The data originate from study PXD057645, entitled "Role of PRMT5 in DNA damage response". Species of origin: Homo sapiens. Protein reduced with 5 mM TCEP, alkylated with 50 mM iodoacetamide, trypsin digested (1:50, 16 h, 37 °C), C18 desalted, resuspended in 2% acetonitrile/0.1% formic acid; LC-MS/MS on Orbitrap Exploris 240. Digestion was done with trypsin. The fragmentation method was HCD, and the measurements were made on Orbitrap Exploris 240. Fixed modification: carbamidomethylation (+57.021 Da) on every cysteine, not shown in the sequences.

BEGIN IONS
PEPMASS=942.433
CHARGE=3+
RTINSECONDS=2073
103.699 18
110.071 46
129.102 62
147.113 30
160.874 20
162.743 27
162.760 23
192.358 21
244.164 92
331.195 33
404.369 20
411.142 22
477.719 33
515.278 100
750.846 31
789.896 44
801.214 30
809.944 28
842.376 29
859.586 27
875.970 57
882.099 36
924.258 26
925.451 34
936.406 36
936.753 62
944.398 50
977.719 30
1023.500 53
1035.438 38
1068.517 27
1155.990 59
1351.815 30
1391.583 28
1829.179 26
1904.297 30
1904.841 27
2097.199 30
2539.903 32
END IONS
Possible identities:
1. KTAHNSEADLEESFNEHELEPSSPK - 0.90
Modified residues: none | Formula: C119H181N33O47 | Theoretical neutral mass: 2824.2788 Da | Explained intensity: 44% | Cleavages seen: 7 of 24 | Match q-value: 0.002 | Source protein: PHD finger protein 6 (PHF6, Q8IWS0) | Location: 133-157 | Taxon: Homo sapiens | Residues the ladder does not order: K1-D9, L10-E12, S13-E16, H17-E20, P21-S22
Ions assigned: 110.071 imm. H; 129.102 y1-H2O; 147.113 y1; 244.164 y2; 331.195 y3; 477.719 b9^2; 515.278 y5; 750.846 y13^2; 936.406 b9-H2O; 936.753 prec-NH3^3; 1023.500 y9; 1155.990 b20^2